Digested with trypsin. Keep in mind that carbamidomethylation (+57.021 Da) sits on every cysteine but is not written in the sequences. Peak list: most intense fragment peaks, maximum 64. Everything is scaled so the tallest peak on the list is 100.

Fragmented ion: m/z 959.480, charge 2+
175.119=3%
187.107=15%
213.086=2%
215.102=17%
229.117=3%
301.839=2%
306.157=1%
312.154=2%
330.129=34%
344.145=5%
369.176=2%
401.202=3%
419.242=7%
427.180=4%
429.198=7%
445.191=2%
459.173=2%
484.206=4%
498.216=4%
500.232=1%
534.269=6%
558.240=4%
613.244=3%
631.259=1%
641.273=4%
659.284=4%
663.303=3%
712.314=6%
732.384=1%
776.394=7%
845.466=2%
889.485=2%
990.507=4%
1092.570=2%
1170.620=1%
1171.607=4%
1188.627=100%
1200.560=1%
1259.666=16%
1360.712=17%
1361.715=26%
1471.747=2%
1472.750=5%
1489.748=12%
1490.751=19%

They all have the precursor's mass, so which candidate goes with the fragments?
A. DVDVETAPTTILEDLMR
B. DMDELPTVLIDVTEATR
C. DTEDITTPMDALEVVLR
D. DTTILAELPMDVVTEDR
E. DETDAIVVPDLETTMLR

Candidate A: DVDVETAPTTILEDLMR. Ion types: b and y; matched: 16 for A, 1 for B, 1 for C, 2 for D and 2 for E.

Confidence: confident, 99%
Peak labels: 175.12 y1, 306.16 y2, 419.24 y3, 534.27 y4, 663.30 y5, 776.39 y6, 889.49 y7, 1188.63 y10, 1259.67 y11, 1360.71 y12, 1489.75 y13, 215.10 b2, 330.13 b3, 429.20 b4, 558.24 b5, 659.28 b6, 1170.62 y10-18, 1171.61 y10-17, 1471.75 y13-18, 641.27 b6-18, 712.31 b7-18, 187.11 a2, 401.20 a4, 229.12 VE internal, 344.15 DVE internal, 445.19 DVET internal, 1361.72 y12 13C, 1490.75 y13 13C